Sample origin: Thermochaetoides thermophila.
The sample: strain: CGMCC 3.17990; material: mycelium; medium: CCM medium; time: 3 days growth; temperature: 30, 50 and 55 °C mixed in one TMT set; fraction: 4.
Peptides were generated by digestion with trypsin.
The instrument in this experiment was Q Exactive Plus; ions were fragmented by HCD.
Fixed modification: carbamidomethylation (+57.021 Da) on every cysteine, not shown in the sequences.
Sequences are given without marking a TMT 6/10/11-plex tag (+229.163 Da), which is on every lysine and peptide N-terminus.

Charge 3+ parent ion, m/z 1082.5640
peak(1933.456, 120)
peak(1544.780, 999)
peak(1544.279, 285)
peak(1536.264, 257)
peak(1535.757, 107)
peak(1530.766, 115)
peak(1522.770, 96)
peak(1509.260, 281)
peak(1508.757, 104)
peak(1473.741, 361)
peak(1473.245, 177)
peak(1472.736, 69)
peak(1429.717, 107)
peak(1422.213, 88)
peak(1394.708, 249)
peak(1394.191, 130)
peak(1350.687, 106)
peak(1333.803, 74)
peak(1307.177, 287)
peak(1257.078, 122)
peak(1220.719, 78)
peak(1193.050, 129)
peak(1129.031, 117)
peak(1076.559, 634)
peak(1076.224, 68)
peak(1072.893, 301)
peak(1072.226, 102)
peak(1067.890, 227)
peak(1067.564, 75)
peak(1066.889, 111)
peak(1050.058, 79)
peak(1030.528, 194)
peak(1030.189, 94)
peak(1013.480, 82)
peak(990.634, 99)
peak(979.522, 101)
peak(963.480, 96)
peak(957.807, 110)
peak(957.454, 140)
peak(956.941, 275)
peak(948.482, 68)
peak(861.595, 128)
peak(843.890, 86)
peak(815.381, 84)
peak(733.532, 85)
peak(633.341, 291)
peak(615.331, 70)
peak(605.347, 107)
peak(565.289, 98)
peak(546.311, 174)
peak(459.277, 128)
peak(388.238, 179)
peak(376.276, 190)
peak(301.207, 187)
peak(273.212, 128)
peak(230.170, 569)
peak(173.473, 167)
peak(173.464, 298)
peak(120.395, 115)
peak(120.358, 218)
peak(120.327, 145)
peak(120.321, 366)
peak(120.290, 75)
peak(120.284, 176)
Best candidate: ASASSPASSTAAAGSSSGPELTEEQKK + a sodium ion in place of a proton (+21.982 Da) (site open) (fairly high, 90%)
Source protein: Small glutamine-rich tetratricopeptide repeat-containing protein 2-like protein (CTHT_0031300, G0S4K2) | Residues: 83-109 | Species: Chaetomium thermophilum | Measured neutral mass: 3244.670 Da
Peak annotations: b(10) at 1076.559, whole tag at 230.170, y(26)²⁺+i at 1473.741, b(5) at 633.341, y(22)²⁺ at 1307.177, y(1) at 376.276, b(1) at 301.207, b(2) at 388.238, y(26)²⁺ at 1473.245, b(4) at 546.311, y(24)²⁺ at 1394.191, a(1) at 273.212, b(3) at 459.277, y(3) at 861.595, y(25)²⁺ at 1429.717, a(5) at 605.347, y(23)²⁺ at 1350.687, y(4) at 990.634, y(2) at 733.532, y(16)²⁺ at 1050.058, y(6) at 1220.719, y(7) at 1333.803, b(5)-H2O at 615.331